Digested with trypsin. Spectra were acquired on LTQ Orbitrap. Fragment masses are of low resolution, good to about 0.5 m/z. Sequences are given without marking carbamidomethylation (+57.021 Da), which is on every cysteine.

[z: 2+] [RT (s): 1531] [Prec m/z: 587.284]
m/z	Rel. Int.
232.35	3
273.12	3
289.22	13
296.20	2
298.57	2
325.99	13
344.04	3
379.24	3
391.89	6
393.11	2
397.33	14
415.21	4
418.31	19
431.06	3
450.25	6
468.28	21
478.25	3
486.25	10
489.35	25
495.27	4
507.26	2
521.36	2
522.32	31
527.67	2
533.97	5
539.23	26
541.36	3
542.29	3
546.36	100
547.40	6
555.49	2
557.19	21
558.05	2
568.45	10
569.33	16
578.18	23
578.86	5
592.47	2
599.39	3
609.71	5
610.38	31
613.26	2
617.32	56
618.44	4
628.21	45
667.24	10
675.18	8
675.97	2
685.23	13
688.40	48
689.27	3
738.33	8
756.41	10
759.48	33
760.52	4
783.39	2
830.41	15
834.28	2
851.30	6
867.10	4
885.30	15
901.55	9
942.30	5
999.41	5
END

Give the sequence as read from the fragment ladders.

Since the precursor at m/z 587.284 has charge 2+, its neutral mass is 1172.553 Da.

For the y series, read from the C-terminus and start from water plus a proton (19.018):
y2 232.35: +213.33 = maybe G + R, or N + V; order not shown
y3 289.22: +56.87 = G
y4 418.31: +129.09 = E
y5 489.35: +71.04 = A
y6 546.36: +57.01 = G
y7 617.32: +70.96 = A
y8 688.40: +71.08 = A
y9 759.48: +71.08 = A
y10 830.41: +70.93 = A
y11 901.55: +71.14 = A
From the final y ion to the full peptide (MH+): 272.01 = residues left unassigned

Start at 1.007 (a proton) and follow the b series from the N-terminus:
b ion 273.12: +272.11 = residues left unassigned
b ion 415.21: +142.09 = a mass that would fit A + A
b ion 486.25: +71.04 = A
b ion 557.19: +70.94 = A
b ion 628.21: +71.02 = A
b ion 685.23: +57.02 = G
b ion 756.41: +71.18 = A
b ion 885.30: +128.89 = E
b ion 999.41: +114.11 = a mass that would fit N, or G + G
From: last b ion; to: whole peptide (MH+ - H2O); difference: 156.14 = R

The complement of y 232.35 lies 57.19 from b 999.41: G

That gives [gap 272.11]AAAAAGAEGGR; these steps do not settle the rest.

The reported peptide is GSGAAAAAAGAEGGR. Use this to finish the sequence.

The gap of 272.11 is GSGA, calculated 272.112.
The whole peptide comes to 1172.553 Da, against 1172.553 measured.

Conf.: 99%
Peak assignments: {"y2 +GR": 232.35, "y3 +G": 289.22, "y4 +E": 418.31, "y5 +A": 489.35, "y6 +G": 546.36, "y7 +A": 617.32, "y8 +A": 688.40, "y9 +A": 759.48, "y10 +A": 830.41, "y11 +A": 901.55, "b4": 273.12, "b6 +AA": 415.21, "b7 +A": 486.25, "b8 +A": 557.19, "b9 +A": 628.21, "b10 +G": 685.23, "b11 +A": 756.41, "b12 +E": 885.30, "b14 +GG": 999.41, "y7-H2O": 599.39, "b5-H2O": 325.99, "b6-H2O": 397.33, "b7-H2O": 468.28, "b8-H2O": 539.23, "b9-H2O": 610.38, "b10-H2O": 667.24, "b11-H2O": 738.33, "parent-H2O 2+": 578.18, "y6 iso1": 547.40, "b8 iso1": 558.05, "y7 iso1": 618.44, "y8 iso1": 689.27, "y9 iso1": 760.52}